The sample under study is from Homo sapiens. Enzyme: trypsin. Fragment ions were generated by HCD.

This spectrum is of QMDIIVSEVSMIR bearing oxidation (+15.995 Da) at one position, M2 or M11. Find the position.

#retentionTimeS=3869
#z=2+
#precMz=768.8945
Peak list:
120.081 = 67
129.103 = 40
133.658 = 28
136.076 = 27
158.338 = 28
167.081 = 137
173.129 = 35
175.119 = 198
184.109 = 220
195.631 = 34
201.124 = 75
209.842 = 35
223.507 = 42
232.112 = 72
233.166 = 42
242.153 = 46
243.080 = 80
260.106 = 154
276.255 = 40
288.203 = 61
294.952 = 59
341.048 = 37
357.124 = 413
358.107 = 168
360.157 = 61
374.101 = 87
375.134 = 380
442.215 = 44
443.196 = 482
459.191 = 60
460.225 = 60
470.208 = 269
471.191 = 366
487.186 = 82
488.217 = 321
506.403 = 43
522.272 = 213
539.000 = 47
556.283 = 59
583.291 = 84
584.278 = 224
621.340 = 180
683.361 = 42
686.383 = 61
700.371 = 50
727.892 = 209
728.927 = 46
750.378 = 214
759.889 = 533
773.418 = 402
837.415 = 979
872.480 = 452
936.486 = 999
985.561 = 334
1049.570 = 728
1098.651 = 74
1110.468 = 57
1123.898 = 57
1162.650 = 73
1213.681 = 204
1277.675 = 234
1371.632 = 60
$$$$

Ion evidence (y7 at 837.415, y8 at 936.486 and y9 at 1049.570) fits M11, not M2. With the modification at M11, the peptide reads QMDIIVSEVSM[+15.9949]IR.

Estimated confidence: almost certain, 99%
Labelled peaks:
175.119	y1
288.203	y2
522.272	y4
621.340	y5
750.378	y6
837.415	y7
936.486	y8
1049.570	y9
1162.650	y10
1277.675	y11
260.106	b2
375.134	b3
488.217	b4
700.371	b6
686.383	y6-CH4SO
773.418	y7-CH4SO
872.480	y8-CH4SO
1098.651	y10-CH4SO
1213.681	y11-CH4SO
243.080	b2-NH3
357.124	b3-H2O
358.107	b3-NH3
470.208	b4-H2O
471.191	b4-NH3
583.291	b5-H2O
584.278	b5-NH3
232.112	a2
460.225	a4
759.889	p-H2O(2+)
360.157	internal-MDI